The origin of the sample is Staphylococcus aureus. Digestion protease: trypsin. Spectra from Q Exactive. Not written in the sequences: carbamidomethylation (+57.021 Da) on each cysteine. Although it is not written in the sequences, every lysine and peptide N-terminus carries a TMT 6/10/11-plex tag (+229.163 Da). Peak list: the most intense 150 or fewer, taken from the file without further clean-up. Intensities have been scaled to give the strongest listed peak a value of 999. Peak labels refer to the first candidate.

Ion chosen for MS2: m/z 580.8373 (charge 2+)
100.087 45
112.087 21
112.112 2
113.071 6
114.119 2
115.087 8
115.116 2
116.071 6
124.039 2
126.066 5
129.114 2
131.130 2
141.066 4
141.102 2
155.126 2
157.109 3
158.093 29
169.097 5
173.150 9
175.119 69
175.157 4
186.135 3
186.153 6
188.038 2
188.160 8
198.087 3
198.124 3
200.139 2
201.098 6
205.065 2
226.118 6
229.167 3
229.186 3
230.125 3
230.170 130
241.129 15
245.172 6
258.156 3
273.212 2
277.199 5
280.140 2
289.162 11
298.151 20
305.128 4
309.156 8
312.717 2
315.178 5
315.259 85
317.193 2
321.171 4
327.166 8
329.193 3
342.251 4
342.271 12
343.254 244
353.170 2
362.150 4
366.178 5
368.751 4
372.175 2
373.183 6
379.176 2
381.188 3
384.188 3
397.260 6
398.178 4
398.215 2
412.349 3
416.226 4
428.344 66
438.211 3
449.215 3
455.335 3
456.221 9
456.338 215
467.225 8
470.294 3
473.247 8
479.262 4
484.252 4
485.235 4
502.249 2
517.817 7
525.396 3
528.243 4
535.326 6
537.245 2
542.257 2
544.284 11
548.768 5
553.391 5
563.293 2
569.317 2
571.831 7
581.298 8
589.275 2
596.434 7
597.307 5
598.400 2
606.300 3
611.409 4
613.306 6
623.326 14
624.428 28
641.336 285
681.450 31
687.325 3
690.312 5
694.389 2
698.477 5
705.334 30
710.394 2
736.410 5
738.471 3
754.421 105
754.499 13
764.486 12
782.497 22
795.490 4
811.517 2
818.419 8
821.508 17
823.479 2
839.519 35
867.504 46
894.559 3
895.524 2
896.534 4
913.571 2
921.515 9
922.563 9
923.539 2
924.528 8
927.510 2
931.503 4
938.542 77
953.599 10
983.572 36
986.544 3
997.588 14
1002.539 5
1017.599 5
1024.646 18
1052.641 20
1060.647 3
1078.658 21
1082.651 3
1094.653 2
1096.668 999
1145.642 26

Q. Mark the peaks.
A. 175.12: y1+, 379.18: y3+, 537.25: y5+, 705.33: y7+, 353.17: y7++, 818.42: y8+, 343.25: b1+, 456.34: b2+, 553.39: b3+, 624.43: b4+, 681.45: b5+, 782.50: b6+, 839.52: b7+, 157.11: y1-H2O+, 158.09: y1-NH3+, 258.16: y2-CH4SO+, 305.13: y2-NH3+, 315.18: y3-CH4SO+, 362.15: y3-NH3+, 416.23: y4-CH4SO+, 473.25: y5-CH4SO+, 544.28: y6-CH4SO+, 641.34: y7-CH4SO+, 687.33: y7-H2O+, 321.17: y7-CH4SO++, 754.42: y8-CH4SO+, 764.49: b6-H2O+, 821.51: b7-H2O+, 315.26: a1+, 428.34: a2+, 525.40: a3+, 596.43: a4+, 754.50: a6+, 571.83: parent-H2O++, 226.12: int(PAG), 327.17: int(PAGT), 384.19: int(PAGTG), 112.09: imm. R-NH3, 129.11: imm. R, 230.17: intact tag

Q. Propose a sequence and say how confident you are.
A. {"LIPAGTGM[Oxidation]R": "almost certain, 99%"}

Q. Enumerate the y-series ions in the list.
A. y1, y3, y5, y7 and y8.

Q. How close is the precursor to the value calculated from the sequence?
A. m/z (calc) = 580.8366; error = +1.2 ppm.